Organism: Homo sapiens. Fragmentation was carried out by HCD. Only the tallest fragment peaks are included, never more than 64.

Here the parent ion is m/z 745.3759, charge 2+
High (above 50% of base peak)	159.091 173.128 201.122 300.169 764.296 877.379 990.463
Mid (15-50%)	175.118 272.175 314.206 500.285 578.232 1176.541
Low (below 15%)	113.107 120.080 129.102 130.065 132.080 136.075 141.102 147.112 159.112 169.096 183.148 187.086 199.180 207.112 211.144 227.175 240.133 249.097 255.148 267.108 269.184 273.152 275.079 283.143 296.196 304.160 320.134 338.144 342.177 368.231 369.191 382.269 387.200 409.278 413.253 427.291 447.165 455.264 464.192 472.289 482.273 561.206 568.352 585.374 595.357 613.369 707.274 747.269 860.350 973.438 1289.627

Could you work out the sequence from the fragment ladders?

A precursor at m/z 745.3759 with charge 2+ means a neutral mass of 1488.737 Da.

y series, reading in from the C-terminus, initial value water plus a proton (19.018):
y1 175.118: +156.100 = R
y2 304.160: +129.042 = E
y3 464.192: +160.032 = C(+57.02)
y4 578.232: +114.040 = N
y5 707.274: +129.042 = E
y6 764.296: +57.022 = G
y7 877.379: +113.083 = L/I
y8 990.463: +113.084 = L/I
y9 1176.541: +186.078 = W
y10 1289.627: +113.086 = L/I
Remainder from the last y ion to MH+: 200.12 = a mass that would fit L/I + S, or T + V

b ladder, read from the N-terminal end, beginning with a proton (1.007):
b2 201.122: +200.115 = a mass that would fit L/I + S, or T + V
b3 314.206: +113.084 = L/I
b4 500.285: +186.079 = W
b5 613.369: +113.084 = L/I

From these steps alone: <200.115>LWLLGENC(+57.02)ER. L = Leu or Ile.

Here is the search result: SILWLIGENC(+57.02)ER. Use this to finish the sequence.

SI weighs 200.116, for the gap of 200.115.
Calculated mass 1488.739 Da; observed 1488.737 Da.

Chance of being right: 99%
Assignments: y6 = 764.296; y7 = 877.379; b2 = 201.122; y8 = 990.463; Imm-W = 159.091; a2 = 173.128; internal-LW = 300.169; b3 = 314.206; internal-LW-CO = 272.175; y9 = 1176.541; b4 = 500.285; y1 = 175.118; y4 = 578.232; b4-H2O = 482.273; internal-ILW = 413.253; b3-H2O = 296.196; y5 = 707.274; b5 = 613.369; y6-NH3 = 747.269; y10 = 1289.627; a4 = 472.289; internal-IL-CO = 199.180; b5-H2O = 595.357; y4-NH3 = 561.206; internal-IL = 227.175; y7-NH3 = 860.350; y2 = 304.160; y3 = 464.192; a5 = 585.374; y8-NH3 = 973.438; y3-NH3 = 447.165; internal-NC(+57.02) = 275.079